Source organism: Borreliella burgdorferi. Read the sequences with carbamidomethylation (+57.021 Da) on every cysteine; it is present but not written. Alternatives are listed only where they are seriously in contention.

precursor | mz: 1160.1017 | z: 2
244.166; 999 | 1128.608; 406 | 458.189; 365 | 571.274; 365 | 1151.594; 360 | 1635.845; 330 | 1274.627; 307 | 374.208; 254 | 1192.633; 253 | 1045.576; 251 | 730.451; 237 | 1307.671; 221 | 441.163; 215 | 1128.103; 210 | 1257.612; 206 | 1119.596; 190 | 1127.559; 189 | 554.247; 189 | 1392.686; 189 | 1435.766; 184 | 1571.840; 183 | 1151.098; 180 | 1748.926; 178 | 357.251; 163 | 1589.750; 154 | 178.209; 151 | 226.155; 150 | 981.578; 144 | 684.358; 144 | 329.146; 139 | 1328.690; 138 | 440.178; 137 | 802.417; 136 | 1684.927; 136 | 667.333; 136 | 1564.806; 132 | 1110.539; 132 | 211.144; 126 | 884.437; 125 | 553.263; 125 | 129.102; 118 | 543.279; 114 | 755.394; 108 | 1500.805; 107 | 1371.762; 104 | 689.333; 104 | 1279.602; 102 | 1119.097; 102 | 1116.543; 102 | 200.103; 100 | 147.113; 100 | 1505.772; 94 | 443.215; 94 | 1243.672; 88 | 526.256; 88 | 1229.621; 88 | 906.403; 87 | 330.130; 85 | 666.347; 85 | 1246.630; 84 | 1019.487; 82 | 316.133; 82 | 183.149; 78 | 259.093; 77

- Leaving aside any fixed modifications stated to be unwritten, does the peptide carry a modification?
  Yes, report oxidation on M13.

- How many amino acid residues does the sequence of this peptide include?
  Number of residues: 20.

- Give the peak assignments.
  y1 +K: 147.113
y2 +P: 244.166
y3 +I: 357.251
y6 +PLY: 730.451
y9 +PM[Oxidation]A: 1045.576
y11 +DF: 1307.671
y12 +K: 1435.766
y13 +E: 1564.806
y14 +A: 1635.845
y15 +I: 1748.926
b2 +QA: 200.103
b3 +E: 329.146
b4 +E: 458.189
b5 +I: 571.274
b6 +I: 684.358
b7 +A: 755.394
b8 +E: 884.437
b10 +KD: 1127.559
b11 +F: 1274.627
b14 +PM[Oxidation]A: 1589.750
y1-H2O: 129.102
y2-H2O: 226.155
y9-CH4SO: 981.578
y11-CH4SO: 1243.672
y12-CH4SO: 1371.762
y13-CH4SO: 1500.805
y14-CH4SO: 1571.840
y15-CH4SO: 1684.927
b4-H2O: 440.178
b4-NH3: 441.163
b5-H2O: 553.263
b5-NH3: 554.247
b6-H2O: 666.347
b6-NH3: 667.333
b10-NH3: 1110.539
b11-NH3: 1257.612
a5: 543.279
a11: 1246.630
precursor-CH4SO(2+): 1128.103
precursor-H2O(2+): 1151.098
precursor-NH3(2+): 1151.594
internal PL-CO: 183.149
internal PL: 211.144
internal EE: 259.093
internal PM[Oxidation]A: 316.133
internal AEE: 330.130
internal PLY: 374.208
internal AEEI: 443.215
internal PM[Oxidation]APLY: 689.333
precursor-CH4SO(2+) M+1: 1128.608

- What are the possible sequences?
  QAEEIIAEKDFPM[Oxidation]APLYIPK
Match confidence: almost certain, 99%
Alternatives: none

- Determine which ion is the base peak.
  At m/z 244.166: y2, corresponding to the last 2 residues (PK), charge 1+.

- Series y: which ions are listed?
  y1, y2, y3, y6, y9, y11, y12, y13, y14 and y15.

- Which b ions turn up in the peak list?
  b2, b3, b4, b5, b6, b7, b8, b10, b11 and b14.

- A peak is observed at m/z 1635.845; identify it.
  What appears at m/z 1635.845 is y14, namely the last 14 residues (AEKDFPMAPLYIPK), charge 1+.